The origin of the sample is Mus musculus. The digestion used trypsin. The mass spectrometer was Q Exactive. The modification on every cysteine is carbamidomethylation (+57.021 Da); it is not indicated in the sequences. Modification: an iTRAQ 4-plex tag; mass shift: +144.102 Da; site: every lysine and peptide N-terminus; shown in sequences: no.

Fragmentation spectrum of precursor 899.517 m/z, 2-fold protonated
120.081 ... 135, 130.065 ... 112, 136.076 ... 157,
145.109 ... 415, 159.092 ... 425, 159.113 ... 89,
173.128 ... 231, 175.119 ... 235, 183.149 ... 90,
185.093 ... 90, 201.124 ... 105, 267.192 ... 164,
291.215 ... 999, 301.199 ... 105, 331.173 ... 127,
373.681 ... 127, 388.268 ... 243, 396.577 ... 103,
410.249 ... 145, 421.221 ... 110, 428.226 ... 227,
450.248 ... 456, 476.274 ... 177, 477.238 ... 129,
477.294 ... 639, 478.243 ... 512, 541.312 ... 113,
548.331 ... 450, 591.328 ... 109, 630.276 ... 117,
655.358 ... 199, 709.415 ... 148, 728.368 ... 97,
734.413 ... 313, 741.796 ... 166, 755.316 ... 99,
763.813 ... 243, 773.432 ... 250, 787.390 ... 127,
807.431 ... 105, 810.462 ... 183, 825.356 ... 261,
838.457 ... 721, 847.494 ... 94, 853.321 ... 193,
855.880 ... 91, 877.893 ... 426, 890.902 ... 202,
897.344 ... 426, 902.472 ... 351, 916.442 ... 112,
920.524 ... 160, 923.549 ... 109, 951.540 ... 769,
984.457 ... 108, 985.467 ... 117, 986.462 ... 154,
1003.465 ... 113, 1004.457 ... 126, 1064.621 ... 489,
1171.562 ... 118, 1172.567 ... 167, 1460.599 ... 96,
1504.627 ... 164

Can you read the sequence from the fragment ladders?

The precursor appears at m/z 899.517 with charge 2+; its neutral mass is 1797.019 Da.

Starting from water plus a proton (19.018), the y series reads from the C-terminus:
y1 291.215: +272.197 = K(+144.10)
y2 477.294: +186.079 = W
y3 548.331: +71.037 = A
y4 734.413: +186.082 = W
y5 847.494: +113.081 = L/I
Subtract the last y ion from the whole peptide (MH+): 950.53 = a gap, left open

Start at 1.007 (a proton) and follow the b series from the N-terminus:
b(n) 709.415: +708.408 = a gap, left open
b(n) 838.457: +129.042 = E
b(n) 951.540: +113.083 = L/I
b(n) 1064.621: +113.081 = L/I

Together the steps give {708.408}ELLWAWK, with each open stretch written as its mass. Leu and Ile weigh the same, so both are written L.

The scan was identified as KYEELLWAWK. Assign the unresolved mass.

(itraq4)-K(itraq4)YE weighs 708.405, for the gap of 708.408.
Whole peptide: calculated 1797.019 Da, measured 1797.019.

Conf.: firm, 99%
Fragment ions: y1 291.215; y2 477.294; y3 548.331; y4 734.413; y5 847.494; b3 709.415; b4 838.457; b5 951.540; b5(2+) 476.274; b6 1064.621; a4 810.462; a5 923.549; imm. Y 136.076; imm. W 159.092; whole tag 145.109